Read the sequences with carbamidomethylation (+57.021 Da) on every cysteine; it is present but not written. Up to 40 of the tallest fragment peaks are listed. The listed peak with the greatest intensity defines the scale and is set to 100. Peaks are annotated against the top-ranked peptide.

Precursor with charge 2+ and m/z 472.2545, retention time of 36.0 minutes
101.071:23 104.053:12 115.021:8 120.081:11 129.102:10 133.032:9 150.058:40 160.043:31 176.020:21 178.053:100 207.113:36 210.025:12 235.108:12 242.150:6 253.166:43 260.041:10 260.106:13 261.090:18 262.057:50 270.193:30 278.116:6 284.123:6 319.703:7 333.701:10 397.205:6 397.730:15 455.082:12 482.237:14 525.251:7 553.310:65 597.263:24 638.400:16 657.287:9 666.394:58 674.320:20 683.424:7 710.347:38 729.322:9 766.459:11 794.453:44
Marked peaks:
y(1) +M	150.058
y(2) +Q	278.116
y(6)	674.320
b(2) +IR	270.193
b(5) +PGE	553.310
b(6) +L	666.394
b(6)^2+	333.701
b(7) +Q	794.453
b(7)^2+	397.730
y(2)-H2O	260.106
y(2)-NH3	261.090
y(6)-NH3	657.287
b(2)-NH3	253.166
a(6)	638.400
a(7)	766.459
int LQ	242.150
int PGE	284.123
Q immonium	101.071
M immonium	104.053
Shortlist:
1. IRPGELQM [very likely, 95%]
Modifications: none
Calculated monoisotopic mass: 942.4957 Da
Protein match: Epidermal growth factor receptor kinase substrate 8-like protein 3 (EPS8L3, Q8TE67)
Measured neutral mass: 942.494 Da
Cleavage: one end was not made by the enzyme

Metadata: Sample organism: Homo sapiens. Sample details: genotype: PCSK1 and PCSK2 double knockout. The digest was prepared with trypsin. Acquisition instrument: Orbitrap Exploris 480.